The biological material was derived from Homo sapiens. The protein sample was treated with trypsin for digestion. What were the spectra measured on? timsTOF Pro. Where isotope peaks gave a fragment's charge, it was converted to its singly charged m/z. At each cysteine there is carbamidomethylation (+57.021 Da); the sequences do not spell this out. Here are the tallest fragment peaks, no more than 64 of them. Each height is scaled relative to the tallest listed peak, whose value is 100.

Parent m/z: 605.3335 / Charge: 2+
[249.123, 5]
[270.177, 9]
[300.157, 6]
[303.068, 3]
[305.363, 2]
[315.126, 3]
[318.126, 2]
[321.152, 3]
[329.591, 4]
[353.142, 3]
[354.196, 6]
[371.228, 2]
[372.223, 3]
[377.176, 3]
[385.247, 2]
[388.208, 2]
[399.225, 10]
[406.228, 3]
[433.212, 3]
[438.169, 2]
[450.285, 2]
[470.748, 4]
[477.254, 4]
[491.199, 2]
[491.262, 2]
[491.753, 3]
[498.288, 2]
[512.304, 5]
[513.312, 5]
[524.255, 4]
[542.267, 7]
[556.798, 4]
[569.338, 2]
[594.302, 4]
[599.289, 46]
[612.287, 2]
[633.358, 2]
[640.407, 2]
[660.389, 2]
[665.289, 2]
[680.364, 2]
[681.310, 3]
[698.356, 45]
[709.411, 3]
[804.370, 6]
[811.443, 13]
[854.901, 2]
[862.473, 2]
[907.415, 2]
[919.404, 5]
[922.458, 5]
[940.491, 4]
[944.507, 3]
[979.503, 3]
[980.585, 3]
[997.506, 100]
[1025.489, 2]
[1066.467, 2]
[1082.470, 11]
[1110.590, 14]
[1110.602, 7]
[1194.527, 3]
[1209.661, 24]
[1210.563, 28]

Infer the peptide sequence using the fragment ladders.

The neutral mass of the precursor (m/z 605.3335, 2+) is 1208.652 Da.

y series read C-terminus first; origin at water plus a proton (19.018):
y(n) 542.267: +523.249 = residues not identified by this step
y(n) 599.289: +57.022 = G
y(n) 698.356: +99.067 = V
y(n) 811.443: +113.087 = L/I
y(n) 940.491: +129.048 = E
y(n) 997.506: +57.015 = G
y(n) 1110.590: +113.084 = L/I
Last y -> MH+ (whole peptide): 99.07 = V

b ions in order from the N-terminus, measured from a proton (1.007):
b(n) 270.177: +269.170 = a gap, perhaps L/I + R
b(n) 399.225: +129.048 = E
b(n) 512.304: +113.079 = L/I

That gives VLGELVG[523.249 Da]; these steps do not settle the rest. L stands for leucine or isoleucine, which have the same mass.

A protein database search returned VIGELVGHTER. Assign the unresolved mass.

523.249 = HTER (calculated 523.250)
Calculated mass 1208.651 Da; observed 1208.652 Da.

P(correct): 0.99
Assignments: 270.177 b3+ | 300.157 internal-IGE | 371.228 a4+ | 399.225 b4+ | 406.228 y7++ | 470.748 y8++ | 512.304 b5+ | 524.255 y4-H2O+ | 542.267 y4+ | 599.289 y5+ | 698.356 y6+ | 811.443 y7+ | 922.458 y8-H2O+ | 940.491 y8+ | 979.503 y9-H2O+ | 997.506 y9+ | 1110.590 y10+ | 1209.661 prec+